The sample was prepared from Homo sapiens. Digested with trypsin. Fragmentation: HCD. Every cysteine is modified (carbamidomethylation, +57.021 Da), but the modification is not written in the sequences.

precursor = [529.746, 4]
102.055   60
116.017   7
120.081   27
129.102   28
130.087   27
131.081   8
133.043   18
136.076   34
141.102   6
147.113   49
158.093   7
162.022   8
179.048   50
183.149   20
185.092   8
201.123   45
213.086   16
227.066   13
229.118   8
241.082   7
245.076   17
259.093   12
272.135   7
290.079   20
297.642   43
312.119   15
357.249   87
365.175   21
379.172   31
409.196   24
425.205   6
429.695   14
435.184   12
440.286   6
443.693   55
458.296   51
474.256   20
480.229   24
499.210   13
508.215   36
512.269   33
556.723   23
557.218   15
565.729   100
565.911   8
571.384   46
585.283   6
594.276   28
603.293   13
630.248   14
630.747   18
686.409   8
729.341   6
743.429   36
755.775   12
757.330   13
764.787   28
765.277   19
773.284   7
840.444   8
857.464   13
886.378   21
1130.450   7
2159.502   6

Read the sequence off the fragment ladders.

A precursor at m/z 529.746 with charge 4+ means a neutral mass of 2114.955 Da.

y ladder (C-terminus first), start = water + proton (19.018):
y1 147.113: +128.095 = K
y3 357.249: +210.136 = a gap that fits L/I + P (order open)
y4 458.296: +101.047 = T
y5 571.384: +113.088 = L/I
y6 686.409: +115.025 = D
y7 743.429: +57.020 = G
y8 857.464: +114.035 = N
Whole peptide (MH+) minus the last y ion: 1258.50 = a gap of unknown composition

In the b series, reading runs from the N-terminus and begins at a proton (1.007):
b2 272.135: +271.128 = a gap that fits D + R (order open)
b3 409.196: +137.061 = H
b4 480.229: +71.033 = A
b5 594.276: +114.047 = N
b6 757.330: +163.054 = Y
b7 886.378: +129.048 = E
b9 1130.450: +244.072 = a gap that fits D + E, or M(+15.99) + P (order open)

From b 1130.450, y 857.464 and the neutral mass: 129.06 = E

The steps fix (271.128 Da)HANYE(244.072 Da)ENGDLT(210.136 Da)K, where a mass stands for residues that they leave open. L = Leu or Ile.

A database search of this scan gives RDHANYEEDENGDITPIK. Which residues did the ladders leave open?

RD weighs 271.128, for the gap of 271.128.
ED weighs 244.070, for the gap of 244.072.
PI weighs 210.137, for the gap of 210.136.
The whole peptide comes to 2114.950 Da, against 2114.955 measured.

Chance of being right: 0.99
Peaks accounted for: y1 147.11; y3 357.25; y4 458.30; y5 571.38; y6 686.41; y7 743.43; y8 857.46; b2 272.14; b3 409.20; b4 480.23; b5 594.28; b5^2+ 297.64; b6 757.33; b6^2+ 379.17; b7 886.38; b7^2+ 443.69; b8^2+ 508.22; b9 1130.45; b9^2+ 565.73; b10^2+ 630.25; y1-18 129.10; y1-17 130.09; y4-18 440.29; y8-17 840.44; b7-17^2+ 435.18; b8-18^2+ 499.21; b9-18^2+ 556.72; b9-17^2+ 557.22; b13-17^2+ 764.79; a6 729.34; DI-28 internal 201.12; ED-18 internal 227.07; DI internal 229.12; EE-18 internal 241.08; ED internal 245.08; EE internal 259.09; E immonium 102.06; Y immonium 136.08; b10^2+ isotope 630.75